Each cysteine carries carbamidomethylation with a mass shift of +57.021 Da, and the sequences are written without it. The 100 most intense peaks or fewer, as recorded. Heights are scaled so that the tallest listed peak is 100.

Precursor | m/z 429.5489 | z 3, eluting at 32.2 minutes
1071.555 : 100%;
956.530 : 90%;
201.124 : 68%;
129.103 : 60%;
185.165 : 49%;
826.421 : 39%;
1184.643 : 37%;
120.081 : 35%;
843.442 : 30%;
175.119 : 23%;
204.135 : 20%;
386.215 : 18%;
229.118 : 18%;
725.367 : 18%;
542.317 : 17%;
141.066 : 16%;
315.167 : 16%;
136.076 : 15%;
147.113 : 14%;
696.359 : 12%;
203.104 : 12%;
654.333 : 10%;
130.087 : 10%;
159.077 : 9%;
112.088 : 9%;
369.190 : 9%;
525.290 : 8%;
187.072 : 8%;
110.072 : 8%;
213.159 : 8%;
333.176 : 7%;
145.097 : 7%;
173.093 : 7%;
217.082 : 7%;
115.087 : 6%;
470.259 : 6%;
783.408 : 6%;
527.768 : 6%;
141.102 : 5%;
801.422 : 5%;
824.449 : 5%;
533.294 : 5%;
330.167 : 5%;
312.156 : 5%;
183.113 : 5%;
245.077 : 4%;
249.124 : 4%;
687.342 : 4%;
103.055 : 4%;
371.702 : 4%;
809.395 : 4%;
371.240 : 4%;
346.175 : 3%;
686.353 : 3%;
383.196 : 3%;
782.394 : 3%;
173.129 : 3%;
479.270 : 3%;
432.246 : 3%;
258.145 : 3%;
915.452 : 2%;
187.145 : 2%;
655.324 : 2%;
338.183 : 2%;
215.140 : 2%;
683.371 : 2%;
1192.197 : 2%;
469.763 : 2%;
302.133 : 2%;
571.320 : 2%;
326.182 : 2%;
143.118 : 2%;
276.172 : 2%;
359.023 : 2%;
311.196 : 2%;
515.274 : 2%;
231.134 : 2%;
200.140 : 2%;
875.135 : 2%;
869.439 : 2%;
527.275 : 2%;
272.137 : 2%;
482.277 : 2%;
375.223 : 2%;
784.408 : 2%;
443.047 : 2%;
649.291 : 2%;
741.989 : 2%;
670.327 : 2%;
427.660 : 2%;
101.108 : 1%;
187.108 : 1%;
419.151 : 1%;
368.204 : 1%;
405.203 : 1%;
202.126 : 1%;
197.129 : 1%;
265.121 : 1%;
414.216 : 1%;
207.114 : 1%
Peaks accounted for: 147.113: y1 +K, 204.135: y2 +G, 333.176: y3 +E, 432.246: y4 +V, 533.294: y5 +T, 696.359: y6 +Y, 824.449: y7 +K, 187.072: b2 +AD, 129.103: y1-H2O, 130.087: y1-NH3, 187.108: y2-NH3, 315.167: y3-H2O, 258.145: y5-H2O++, 159.077: a2, 101.108: immonium K, 120.081: immonium F, 136.076: immonium Y
Putative IDs: {"ADEFKYTVEGK": "99%"}
PTMs: none
Monoisotopic mass: 1285.6190 Da
Mass error: +4.5 ppm
Matched intensity: 23%
Backbone bonds with an ion: 8 of 10
From protein: Transcriptional coactivator p15 (PC4) C-terminal domain-containing protein (FUT82_04540, A0A0B7GTJ1)
Residues: 2-12
Precursor neutral mass: 1285.625 Da
Residues whose order the peaks leave open: A1-D2, E3-F4
Looks chimeric with: VLDITAERPNR/3 at m/z 428.58, with 175.119: y1, 213.159: b2, 386.215: y3, 542.317: b5, 843.442: y7, 956.530: y8, 1071.555: y9, 1184.643: y10

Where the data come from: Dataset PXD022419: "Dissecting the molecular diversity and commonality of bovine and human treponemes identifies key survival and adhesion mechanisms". Recorded for this sample: material: cell pellet. The digesting enzyme was trypsin. These spectra were measured on Q Exactive.